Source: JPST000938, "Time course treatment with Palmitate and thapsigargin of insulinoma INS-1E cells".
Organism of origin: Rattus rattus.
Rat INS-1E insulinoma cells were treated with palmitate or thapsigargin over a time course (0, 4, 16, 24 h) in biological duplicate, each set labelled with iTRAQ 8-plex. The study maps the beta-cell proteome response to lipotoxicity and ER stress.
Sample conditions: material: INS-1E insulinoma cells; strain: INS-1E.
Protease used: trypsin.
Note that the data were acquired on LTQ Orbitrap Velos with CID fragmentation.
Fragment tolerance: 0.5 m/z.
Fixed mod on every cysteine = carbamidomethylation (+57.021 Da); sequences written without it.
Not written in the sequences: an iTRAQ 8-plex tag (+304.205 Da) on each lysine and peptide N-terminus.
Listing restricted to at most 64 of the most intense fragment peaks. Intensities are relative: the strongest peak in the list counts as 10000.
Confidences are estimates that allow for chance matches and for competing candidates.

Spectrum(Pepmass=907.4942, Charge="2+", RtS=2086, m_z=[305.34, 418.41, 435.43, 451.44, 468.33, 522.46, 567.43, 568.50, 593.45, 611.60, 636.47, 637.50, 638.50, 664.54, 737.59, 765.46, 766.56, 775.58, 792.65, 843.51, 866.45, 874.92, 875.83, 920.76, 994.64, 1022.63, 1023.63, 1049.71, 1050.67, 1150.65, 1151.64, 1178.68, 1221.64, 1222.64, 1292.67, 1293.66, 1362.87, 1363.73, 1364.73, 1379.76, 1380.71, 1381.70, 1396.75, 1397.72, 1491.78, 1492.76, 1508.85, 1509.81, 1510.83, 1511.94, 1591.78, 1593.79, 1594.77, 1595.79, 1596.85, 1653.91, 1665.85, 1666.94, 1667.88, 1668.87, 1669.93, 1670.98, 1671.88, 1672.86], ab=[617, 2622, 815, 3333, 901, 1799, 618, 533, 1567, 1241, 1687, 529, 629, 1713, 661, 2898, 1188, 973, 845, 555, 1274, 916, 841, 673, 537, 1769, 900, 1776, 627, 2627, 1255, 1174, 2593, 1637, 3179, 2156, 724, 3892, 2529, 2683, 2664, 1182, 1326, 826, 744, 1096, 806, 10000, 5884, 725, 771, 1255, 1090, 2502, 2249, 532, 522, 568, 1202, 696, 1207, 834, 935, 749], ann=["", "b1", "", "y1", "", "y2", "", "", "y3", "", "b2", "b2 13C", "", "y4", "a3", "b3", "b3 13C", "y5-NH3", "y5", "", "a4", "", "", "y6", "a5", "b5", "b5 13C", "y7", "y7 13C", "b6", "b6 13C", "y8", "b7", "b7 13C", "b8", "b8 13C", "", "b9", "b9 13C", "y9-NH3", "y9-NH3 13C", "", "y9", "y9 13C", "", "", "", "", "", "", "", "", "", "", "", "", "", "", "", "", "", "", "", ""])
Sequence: LW(diox)EEQQAAAK
Chance of being right: 90%
Mass error: -5.1 ppm | Share of listed intensity explained: 56% | Backbone bonds with an ion: 9 of 9 | From protein: Glucosidase 2 subunit beta (Prkcsh, F7EM53) | Position in protein: 196-205 | Precursor neutral mass: 1812.974 Da | Residues the ladder does not order: none